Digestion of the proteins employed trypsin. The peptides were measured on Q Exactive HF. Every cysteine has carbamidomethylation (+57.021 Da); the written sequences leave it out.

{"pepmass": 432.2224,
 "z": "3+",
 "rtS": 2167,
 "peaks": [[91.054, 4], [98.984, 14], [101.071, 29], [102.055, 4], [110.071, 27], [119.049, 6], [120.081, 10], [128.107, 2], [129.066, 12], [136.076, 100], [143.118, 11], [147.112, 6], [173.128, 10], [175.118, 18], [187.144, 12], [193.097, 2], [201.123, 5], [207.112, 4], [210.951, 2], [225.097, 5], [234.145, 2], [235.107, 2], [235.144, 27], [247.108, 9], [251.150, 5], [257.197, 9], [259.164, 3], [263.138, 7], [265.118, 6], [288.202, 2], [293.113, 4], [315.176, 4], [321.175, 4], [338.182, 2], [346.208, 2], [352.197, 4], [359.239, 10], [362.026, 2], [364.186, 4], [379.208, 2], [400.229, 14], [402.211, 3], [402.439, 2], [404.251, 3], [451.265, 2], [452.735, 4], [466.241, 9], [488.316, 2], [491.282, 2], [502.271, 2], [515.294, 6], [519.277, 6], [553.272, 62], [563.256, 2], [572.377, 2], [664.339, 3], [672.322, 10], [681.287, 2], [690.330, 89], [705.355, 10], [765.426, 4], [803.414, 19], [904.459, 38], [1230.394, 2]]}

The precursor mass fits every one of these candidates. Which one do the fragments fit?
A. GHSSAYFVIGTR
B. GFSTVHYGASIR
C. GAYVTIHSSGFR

C.

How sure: confident, 99%
Annotation:
175.12 y1
379.21 y3
466.24 y4
553.27 y5
690.33 y6
803.41 y7
402.21 y7^2+
904.46 y8
452.74 y8^2+
502.27 y9^2+
129.07 b2
672.32 y6-H2O
101.07 a2
173.13 int(VT-CO)
201.12 int(VT)
207.11 int(AY-CO)
225.10 int(HS)
235.11 int(AY)
235.14 int(YV-CO)
251.15 int(IH)
263.14 int(YV)
338.18 int(IHS)
352.20 int(TIH)
364.19 int(YVT)
451.27 int(VTIH)
110.07 imm H
120.08 imm F
136.08 imm Y